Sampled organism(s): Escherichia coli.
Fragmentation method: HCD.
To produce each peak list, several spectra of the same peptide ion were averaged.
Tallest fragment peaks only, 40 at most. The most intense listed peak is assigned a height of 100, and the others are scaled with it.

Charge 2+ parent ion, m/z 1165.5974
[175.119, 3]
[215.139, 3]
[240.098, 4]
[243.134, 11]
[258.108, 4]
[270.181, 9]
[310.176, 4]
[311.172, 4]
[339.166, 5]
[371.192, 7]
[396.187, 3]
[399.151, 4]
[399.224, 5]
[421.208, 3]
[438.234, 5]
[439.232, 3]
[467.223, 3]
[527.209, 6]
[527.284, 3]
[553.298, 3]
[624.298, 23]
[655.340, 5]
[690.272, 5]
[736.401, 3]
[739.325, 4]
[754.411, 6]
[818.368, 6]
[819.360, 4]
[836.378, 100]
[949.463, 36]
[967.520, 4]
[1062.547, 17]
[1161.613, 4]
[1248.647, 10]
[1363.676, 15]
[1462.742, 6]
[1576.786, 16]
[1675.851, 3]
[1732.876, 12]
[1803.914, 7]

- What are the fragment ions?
  m/z 215.139: LE-CO internal
m/z 240.098: EQ-H2O internal
m/z 243.134: LE internal
m/z 258.108: EQ internal
m/z 270.181: b3
m/z 310.176: y2
m/z 371.192: LEQ internal
m/z 399.151: PDGE internal
m/z 399.224: b4
m/z 421.208: y3-NH3
m/z 438.234: y3
m/z 439.232: y3 isotope
m/z 527.209: PDGEQ internal
m/z 527.284: b5
m/z 624.298: y5
m/z 655.340: b7
m/z 690.272: PDGEQY internal
m/z 736.401: b8-H2O
m/z 739.325: y6
m/z 754.411: b8
m/z 818.368: y7-H2O
m/z 819.360: y7-H2O isotope
m/z 836.378: y7
m/z 949.463: y8
m/z 967.520: b10
m/z 1062.547: y9
m/z 1161.613: y10
m/z 1248.647: y11
m/z 1363.676: y12
m/z 1462.742: y13
m/z 1576.786: y14
m/z 1675.851: y15
m/z 1732.876: y16
m/z 1803.914: y17

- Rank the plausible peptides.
  GVLEQAGVNVDSVILPDGEQYK (confidence 99%)